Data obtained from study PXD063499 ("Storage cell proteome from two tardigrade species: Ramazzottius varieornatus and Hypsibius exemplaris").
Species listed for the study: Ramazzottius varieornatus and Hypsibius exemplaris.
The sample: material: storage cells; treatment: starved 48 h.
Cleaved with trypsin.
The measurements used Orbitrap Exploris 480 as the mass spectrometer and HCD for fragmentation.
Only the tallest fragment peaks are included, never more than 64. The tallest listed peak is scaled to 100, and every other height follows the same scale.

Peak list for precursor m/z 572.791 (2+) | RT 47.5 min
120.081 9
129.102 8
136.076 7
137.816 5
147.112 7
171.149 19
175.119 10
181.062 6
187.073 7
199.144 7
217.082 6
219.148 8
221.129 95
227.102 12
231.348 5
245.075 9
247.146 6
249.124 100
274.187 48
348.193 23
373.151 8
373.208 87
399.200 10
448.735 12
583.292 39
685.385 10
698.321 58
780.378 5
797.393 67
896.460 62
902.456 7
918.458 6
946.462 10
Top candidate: TFVVDGHDVR
Confidence: 99%
Mods: none | Elemental formula: C50H77N15O16 | Calculated monoisotopic mass: 1143.5673 Da | Share of listed intensity explained: 74% | Protein: transketolase (RvY_05085-1, A0A1D1V0K1) | Position in protein: 219-228 | Taxon: Ramazzottius varieornatus | Measured neutral mass: 1143.567 Da
Fragment matches: 249.124 b2, 221.129 a2, 797.393 y7, 896.460 y8, 698.321 y6, 274.187 y2, 583.292 y5, 348.193 b3, 171.149 VV-CO internal, 448.735 y8^2, 399.200 y7^2, 175.119 y1, 120.081 imm F, 219.148 FV-CO internal, 199.144 VV internal, 247.146 FV internal, 780.378 y7-NH3